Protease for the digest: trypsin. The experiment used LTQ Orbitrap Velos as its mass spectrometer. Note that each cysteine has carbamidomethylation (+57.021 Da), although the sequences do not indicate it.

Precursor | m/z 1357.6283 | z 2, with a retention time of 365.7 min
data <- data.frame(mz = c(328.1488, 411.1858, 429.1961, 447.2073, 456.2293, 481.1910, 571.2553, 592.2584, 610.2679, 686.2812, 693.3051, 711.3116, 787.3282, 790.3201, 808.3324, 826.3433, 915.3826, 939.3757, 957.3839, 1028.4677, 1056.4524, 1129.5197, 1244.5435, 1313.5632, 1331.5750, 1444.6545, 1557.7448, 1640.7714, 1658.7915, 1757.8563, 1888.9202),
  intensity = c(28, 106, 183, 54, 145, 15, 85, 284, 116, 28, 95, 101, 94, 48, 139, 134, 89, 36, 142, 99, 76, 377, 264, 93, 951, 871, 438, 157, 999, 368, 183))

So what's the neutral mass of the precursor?
M = (m/z − 1.00728) × 2 = 2713.242 Da.

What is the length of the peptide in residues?
Length: 24 residues.

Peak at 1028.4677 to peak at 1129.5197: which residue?
Subtraction gives 101.0520, which matches the residue mass of threonine (T) (101.0477).

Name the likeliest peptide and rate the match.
{"[+42.0106]-TTTTYTDMVTLLSDTLQTDDGHSR": "99%"}

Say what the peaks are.
  328.15 b3-H2O
  429.20 b4-H2O
  447.21 b4
  456.23 y4
  481.19 TYTD internal
  571.26 y5
  592.26 b5-H2O
  610.27 b5
  686.28 y6
  693.31 b6-H2O
  711.31 b6
  787.33 y7
  808.33 b7-H2O
  826.34 b7
  915.38 y8
  939.38 b8-H2O
  957.38 b8
  1028.47 y9
  1056.45 b9
  1129.52 y10
  1244.54 y11
  1313.56 y12-H2O
  1331.58 y12
  1444.65 y13
  1557.74 y14
  1640.77 y15-H2O
  1658.79 y15
  1757.86 y16

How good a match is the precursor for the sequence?
m/z calculated: 1357.6267. Resulting error: +1.2 ppm.

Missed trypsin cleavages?
No missed sites.

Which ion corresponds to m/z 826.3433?
m/z 826.3433 represents b7, namely the first 7 residues (TTTTYTD), charge 1+.

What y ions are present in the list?
y4, y5, y6, y7, y8, y9, y10, y11, y12, y13, y14, y15 and y16.